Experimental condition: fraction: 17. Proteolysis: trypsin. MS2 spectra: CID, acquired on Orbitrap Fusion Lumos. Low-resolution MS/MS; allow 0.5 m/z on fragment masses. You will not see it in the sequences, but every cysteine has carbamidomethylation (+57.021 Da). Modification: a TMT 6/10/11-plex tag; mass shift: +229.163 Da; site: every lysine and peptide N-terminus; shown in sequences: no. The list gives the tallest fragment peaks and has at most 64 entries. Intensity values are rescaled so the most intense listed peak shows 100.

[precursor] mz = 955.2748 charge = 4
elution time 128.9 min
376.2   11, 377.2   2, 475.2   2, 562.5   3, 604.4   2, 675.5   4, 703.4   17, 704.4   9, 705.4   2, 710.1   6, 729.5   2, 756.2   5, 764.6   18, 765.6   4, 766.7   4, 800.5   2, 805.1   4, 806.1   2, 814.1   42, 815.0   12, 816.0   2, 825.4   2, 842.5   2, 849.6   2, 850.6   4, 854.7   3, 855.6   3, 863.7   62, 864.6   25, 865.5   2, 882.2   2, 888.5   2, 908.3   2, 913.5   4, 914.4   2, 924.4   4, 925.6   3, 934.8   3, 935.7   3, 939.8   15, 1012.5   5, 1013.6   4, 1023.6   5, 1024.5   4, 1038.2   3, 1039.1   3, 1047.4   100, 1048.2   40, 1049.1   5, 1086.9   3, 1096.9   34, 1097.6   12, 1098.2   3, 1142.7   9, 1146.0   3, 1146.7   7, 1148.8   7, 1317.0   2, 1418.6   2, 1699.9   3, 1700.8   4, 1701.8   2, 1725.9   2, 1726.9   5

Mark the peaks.
376.2 y1 +K | 475.2 y2 +V | 562.5 y3 +S | 675.5 y4 +I | 888.5 y6 +NV | 1047.4 y18^2 | 1096.9 y19^2 +V | 604.4 b3 +M(ox)NI | 703.4 b4 +V | 800.5 b5 +P | 913.5 b6 +I | 1012.5 b7 +V | 764.6 b12^2 | 814.1 b13^2 +V | 1725.9 b14 +V | 863.7 b14^2 | 704.4 b4 M+1 | 914.4 b6 M+1 | 1013.6 b7 M+1

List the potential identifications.
M(ox)NIVPIVNTNDAVVPPAEPNSDLQGVNVISVK (confident)